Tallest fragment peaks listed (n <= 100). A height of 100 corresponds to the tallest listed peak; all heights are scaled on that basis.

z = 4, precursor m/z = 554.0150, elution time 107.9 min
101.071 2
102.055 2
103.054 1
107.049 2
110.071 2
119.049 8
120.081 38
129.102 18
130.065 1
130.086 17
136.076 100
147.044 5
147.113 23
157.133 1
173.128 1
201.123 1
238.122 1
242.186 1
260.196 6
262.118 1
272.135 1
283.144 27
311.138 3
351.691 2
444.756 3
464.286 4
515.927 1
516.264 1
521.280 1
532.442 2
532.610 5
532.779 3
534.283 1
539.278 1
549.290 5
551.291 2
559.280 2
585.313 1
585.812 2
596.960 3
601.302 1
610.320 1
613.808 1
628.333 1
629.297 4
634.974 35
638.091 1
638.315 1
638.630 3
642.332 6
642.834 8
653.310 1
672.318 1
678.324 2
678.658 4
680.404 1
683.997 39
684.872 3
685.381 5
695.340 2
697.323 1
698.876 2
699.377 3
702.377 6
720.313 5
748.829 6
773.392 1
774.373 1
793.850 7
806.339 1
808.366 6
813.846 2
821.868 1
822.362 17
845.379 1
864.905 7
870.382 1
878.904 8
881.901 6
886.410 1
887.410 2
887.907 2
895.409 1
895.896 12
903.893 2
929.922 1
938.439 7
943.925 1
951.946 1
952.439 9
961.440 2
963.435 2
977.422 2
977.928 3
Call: YFNNERYEAQRYDGFLK, confident
Elemental formula: C101H141N27O30 | Calculated monoisotopic mass: 2212.0338 Da | Organism: Homo sapiens
Assigned peaks:
101.071: Imm-Q
102.055: Imm-E
120.081: Imm-F
129.102: y1-H2O+
130.086: y1-NH3+
136.076: Imm-Y
147.113: y1+
242.186: y2-H2O+
260.196: y2+
262.118: internal-FN
283.144: a2+
311.138: b2+
464.286: y4+
515.927: y12+++
516.264: y12+++ 13C
549.290: y9++
596.960: y14+++
613.808: y10++
634.974: y15+++
683.997: y16+++
695.340: y11++
773.392: y12++
903.893: b14++
951.946: y15++
977.422: b15++
977.928: b15++ 13C

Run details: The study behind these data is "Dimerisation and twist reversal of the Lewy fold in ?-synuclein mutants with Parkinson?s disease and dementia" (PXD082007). Sample organism: Homo sapiens. Conditions of this sample: material: brain; extract: sarkosyl-insoluble fraction; method: label-free LC-MS/MS, Q Exactive Plus. The proteins underwent trypsin digestion. Fragmentation was done with HCD.